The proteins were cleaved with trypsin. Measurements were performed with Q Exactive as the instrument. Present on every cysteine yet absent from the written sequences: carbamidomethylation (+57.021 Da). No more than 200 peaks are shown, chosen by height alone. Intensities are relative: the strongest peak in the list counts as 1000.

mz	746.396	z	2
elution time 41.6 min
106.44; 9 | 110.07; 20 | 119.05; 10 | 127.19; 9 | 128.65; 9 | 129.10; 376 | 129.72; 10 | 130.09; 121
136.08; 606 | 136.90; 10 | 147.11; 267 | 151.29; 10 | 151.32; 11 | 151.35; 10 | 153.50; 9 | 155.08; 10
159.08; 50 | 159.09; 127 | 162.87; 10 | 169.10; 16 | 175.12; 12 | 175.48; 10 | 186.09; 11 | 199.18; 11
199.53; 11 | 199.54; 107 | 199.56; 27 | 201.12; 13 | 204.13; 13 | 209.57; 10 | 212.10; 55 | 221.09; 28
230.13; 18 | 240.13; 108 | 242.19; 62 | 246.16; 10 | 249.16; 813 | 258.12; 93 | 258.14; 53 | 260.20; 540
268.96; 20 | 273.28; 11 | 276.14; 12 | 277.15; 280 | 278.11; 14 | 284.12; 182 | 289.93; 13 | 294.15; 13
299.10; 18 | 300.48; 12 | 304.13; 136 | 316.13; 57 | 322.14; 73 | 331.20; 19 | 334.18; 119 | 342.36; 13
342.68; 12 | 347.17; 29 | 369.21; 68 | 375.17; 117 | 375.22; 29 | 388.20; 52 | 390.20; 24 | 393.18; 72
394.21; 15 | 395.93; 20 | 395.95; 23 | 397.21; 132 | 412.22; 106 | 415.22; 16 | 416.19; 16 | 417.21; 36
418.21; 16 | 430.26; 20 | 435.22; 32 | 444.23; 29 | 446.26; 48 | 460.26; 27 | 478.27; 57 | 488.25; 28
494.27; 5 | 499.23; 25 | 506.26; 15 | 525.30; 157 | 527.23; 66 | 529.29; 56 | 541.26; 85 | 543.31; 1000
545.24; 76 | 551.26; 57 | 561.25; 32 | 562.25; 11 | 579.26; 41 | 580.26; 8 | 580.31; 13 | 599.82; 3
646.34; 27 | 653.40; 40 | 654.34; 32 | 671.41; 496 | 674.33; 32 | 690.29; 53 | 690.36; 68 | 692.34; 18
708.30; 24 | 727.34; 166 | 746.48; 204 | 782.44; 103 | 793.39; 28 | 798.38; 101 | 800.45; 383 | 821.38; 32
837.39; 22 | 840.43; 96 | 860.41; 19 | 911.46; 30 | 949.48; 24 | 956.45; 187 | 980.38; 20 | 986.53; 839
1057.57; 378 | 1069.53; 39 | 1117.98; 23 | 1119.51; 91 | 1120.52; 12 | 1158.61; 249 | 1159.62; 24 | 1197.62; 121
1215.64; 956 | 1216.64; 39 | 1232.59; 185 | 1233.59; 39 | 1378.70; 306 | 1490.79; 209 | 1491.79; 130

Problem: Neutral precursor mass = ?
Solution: 1490.777 Da, where the mass equals 2 times (m/z − 1.00728).

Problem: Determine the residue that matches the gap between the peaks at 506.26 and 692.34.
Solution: gap=186.08; residue=tryptophan (W); residue mass=186.08

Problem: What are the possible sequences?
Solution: IYGTAWEKPADLK 99%

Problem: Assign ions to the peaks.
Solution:
- 129.10: y1-H2O
- 130.09: y1-NH3
- 136.08: imm(Y)
- 147.11: y1
- 159.08: int GT
- 159.09: imm(W)
- 169.10: int PA
- 221.09: int YG
- 230.13: int AW-CO
- 240.13: int EK-H2O
- 242.19: y2-H2O
- 249.16: a2
- 258.12: int AW
- 258.14: int EK
- 260.20: y2
- 277.15: b2
- 284.12: int PAD
- 304.13: int YGT-H2O
- 316.13: int WE
- 322.14: int YGT
- 334.18: b3
- 375.22: y3
- 393.18: int YGTA
- 397.21: int PADL
- 412.22: int KPAD
- 416.19: int GTAW
- 417.21: b4-H2O
- 435.22: b4
- 444.23: int WEK
- 446.26: y4
- 478.27: a5
- 488.25: b5-H2O
- 506.26: b5
- 525.30: y5-H2O
- 529.29: y9^2+
- 543.31: y5
- 653.40: y6-H2O
- 671.41: y6
- 674.33: b6-H2O
- 692.34: b6
- 782.44: y7-H2O
- 793.39: a7
- 800.45: y7
- 821.38: b7
- 949.48: b8
- 986.53: y8
- 1057.57: y9
- 1158.61: y10
- 1159.62: y10 isotope
- 1197.62: y11-H2O
- 1215.64: y11
- 1216.64: y11 isotope
- 1232.59: b11
- 1233.59: b11 isotope
- 1378.70: y12

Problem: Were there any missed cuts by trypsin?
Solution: The peptide contains none.